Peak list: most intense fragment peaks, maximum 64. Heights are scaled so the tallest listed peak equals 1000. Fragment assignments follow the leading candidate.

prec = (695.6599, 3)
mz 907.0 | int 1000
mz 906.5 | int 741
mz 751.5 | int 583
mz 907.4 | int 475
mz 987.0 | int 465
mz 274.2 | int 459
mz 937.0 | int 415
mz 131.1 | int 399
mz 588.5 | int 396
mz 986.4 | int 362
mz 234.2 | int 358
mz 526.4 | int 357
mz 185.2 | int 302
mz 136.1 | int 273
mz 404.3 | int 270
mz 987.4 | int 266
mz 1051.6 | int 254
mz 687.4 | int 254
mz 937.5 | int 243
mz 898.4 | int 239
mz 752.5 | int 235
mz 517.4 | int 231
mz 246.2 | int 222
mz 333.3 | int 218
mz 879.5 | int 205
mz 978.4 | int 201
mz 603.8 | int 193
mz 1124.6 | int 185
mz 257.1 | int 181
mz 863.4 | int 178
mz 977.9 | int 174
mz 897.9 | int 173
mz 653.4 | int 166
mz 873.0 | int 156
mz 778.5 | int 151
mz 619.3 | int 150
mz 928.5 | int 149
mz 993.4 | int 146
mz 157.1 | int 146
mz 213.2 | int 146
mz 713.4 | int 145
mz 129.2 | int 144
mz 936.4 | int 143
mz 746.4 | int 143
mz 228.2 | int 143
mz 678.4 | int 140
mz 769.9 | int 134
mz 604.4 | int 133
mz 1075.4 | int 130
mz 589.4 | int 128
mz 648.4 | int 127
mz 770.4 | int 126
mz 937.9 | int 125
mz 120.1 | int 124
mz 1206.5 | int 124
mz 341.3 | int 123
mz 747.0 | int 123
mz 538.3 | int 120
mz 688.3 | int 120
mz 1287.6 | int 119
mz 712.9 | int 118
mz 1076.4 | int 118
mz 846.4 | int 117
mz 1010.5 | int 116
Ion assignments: [(129.2, "y1-H2O"), (136.1, "imm Y"), (234.2, "y2"), (246.2, "a2"), (274.2, "b2"), (333.3, "y3"), (404.3, "y4"), (517.4, "y5"), (538.3, "b8^2"), (588.5, "y6"), (589.4, "y6+i"), (603.8, "b9^2"), (712.9, "y12^2"), (751.5, "y7"), (752.5, "y7+i"), (769.9, "y13^2"), (863.4, "y14^2"), (879.5, "y8"), (906.5, "y15^2"), (986.4, "y16^2"), (1010.5, "y9"), (1075.4, "b8"), (1124.6, "y10"), (1206.5, "b9"), (1287.6, "y11")]
Best candidate: LC[+57.0215]SWNHYNMQYALAVSK [99%]
PTMs: carbamidomethylation on C2
Chemical formula: C93H137N25O26S2
Calculated mass: 2083.9608 Da
Precursor mass error: -1.4 ppm
Bonds covered: 15 of 16
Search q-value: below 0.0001
Protein: Periodic tryptophan protein 2 homolog (PWP2, Q15269)
Organism: Homo sapiens
Precursor neutral mass: 2083.958 Da
Residues the ladder does not order: S16-K17

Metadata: organism=Homo sapiens. Cleavage enzyme: trypsin. Fragmentation was carried out by HCD, with Orbitrap Fusion Lumos as the instrument. Fragment tolerance: 0.5 m/z.